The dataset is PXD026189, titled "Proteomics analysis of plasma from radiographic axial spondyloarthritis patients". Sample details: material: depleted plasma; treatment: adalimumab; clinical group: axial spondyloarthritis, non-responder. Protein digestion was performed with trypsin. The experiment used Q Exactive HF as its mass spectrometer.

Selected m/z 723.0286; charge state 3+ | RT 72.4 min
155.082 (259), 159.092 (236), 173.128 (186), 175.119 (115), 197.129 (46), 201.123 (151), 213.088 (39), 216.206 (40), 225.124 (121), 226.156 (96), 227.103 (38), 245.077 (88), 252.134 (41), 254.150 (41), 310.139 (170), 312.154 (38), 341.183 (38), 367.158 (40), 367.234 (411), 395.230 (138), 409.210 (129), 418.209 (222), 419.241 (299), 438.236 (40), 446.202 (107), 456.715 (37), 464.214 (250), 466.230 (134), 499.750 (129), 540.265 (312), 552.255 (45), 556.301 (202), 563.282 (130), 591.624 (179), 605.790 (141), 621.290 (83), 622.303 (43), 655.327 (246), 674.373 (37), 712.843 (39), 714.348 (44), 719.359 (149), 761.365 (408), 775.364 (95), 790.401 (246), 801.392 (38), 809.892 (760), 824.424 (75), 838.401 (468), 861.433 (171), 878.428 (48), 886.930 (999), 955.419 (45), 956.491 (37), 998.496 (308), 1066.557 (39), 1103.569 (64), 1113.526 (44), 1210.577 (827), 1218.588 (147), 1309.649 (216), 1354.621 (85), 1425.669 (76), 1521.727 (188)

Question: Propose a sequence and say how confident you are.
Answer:
  [-17.0265]-QLGLPGPPDVPDHAAYHPFR 0.99

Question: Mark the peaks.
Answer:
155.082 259 PG internal
159.092 236 ?
173.128 186 ?
175.119 115 y1
197.129 46 a2
201.123 151 ?
213.088 39 PD internal
216.206 40 ?
225.124 121 b2
226.156 96 ?
227.103 38 ?
245.077 88 ?
252.134 41 PGP internal
254.150 41 a3
310.139 170 PPD internal
312.154 38 PDV internal
341.183 38 ?
367.158 40 ?
367.234 411 a4
395.230 138 b4
409.210 129 PPDV internal
418.209 222 ?
419.241 299 y3
438.236 40 ?
446.202 107 ?
456.715 37 ?
464.214 250 PGPPD internal
466.230 134 ?
499.750 129 y8 2+
540.265 312 ?
552.255 45 ?
556.301 202 y4
563.282 130 PGPPDV internal
591.624 179 ?
605.790 141 y10 2+
621.290 83 PPDVPD internal
622.303 43 ?
655.327 246 y11 2+
674.373 37 ?
712.843 39 y12 2+
714.348 44 ?
719.359 149 y5
761.365 408 y13 2+
775.364 95 ?
790.401 246 y6
801.392 38 ?
809.892 760 y14 2+
824.424 75 ?
838.401 468 y15 2+
861.433 171 y7
878.428 48 ?
886.930 999 y16 2+
955.419 45 ?
956.491 37 ?
998.496 308 y8
1066.557 39 ?
1103.569 64 ?
1113.526 44 y9
1210.577 827 y10
1218.588 147 ?
1309.649 216 y11
1354.621 85 ?
1425.669 76 ?
1521.727 188 y13

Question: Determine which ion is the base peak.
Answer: Ion y16 2+ is the peak at m/z 886.930: the last 16 residues (PGPPDVPDHAAYHPFR), charge 2+.

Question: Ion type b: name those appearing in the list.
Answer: b2 and b4.